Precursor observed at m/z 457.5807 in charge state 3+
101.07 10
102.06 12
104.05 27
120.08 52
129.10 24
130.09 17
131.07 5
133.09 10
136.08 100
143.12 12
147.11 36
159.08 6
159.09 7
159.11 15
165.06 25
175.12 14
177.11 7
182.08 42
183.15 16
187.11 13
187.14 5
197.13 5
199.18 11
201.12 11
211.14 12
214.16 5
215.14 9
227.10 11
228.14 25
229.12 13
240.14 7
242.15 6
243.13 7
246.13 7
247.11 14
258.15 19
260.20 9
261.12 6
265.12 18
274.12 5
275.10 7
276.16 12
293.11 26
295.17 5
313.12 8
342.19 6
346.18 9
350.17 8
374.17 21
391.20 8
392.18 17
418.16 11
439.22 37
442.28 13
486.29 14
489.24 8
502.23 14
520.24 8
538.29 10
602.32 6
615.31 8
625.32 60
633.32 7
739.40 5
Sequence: EYVQLISVYEK
Chance of being right: 99%
Chemical formula: C64H99N13O20; Explained intensity: 56%; Backbone bonds with an ion: 9 of 10; Protein: Olfactomedin-4 (OLFM4, Q6UX06); Position in protein: 122-132; Order not fixed by the main ion series: E1-Y2
Fragment matches: 147.11 = y1+; 276.16 = y2+; 439.22 = y3+; 538.29 = y4+; 625.32 = y5+; 293.11 = b2+; 392.18 = b3+; 520.24 = b4+; 633.32 = b5+; 129.10 = y1-H2O+; 130.09 = y1-NH3+; 258.15 = y2-H2O+; 275.10 = b2-H2O+; 374.17 = b3-H2O+; 502.23 = b4-H2O+; 615.31 = b5-H2O+; 102.06 = a1+; 265.12 = a2+; 159.11 = internal SV-CO; 187.11 = internal SV; 201.12 = internal IS; 214.16 = internal QL-CO; 228.14 = internal VQ; 242.15 = internal QL; 350.17 = internal SVY; 391.20 = internal YVQ; 101.07 = immonium Q; 136.08 = immonium Y

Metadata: Species: Homo sapiens. Sample conditions: material: colorectal tissue, microdissected cells (FFPE); clinical group: adenoma. Proteins were proteolysed with trypsin. The fragments were produced by HCD.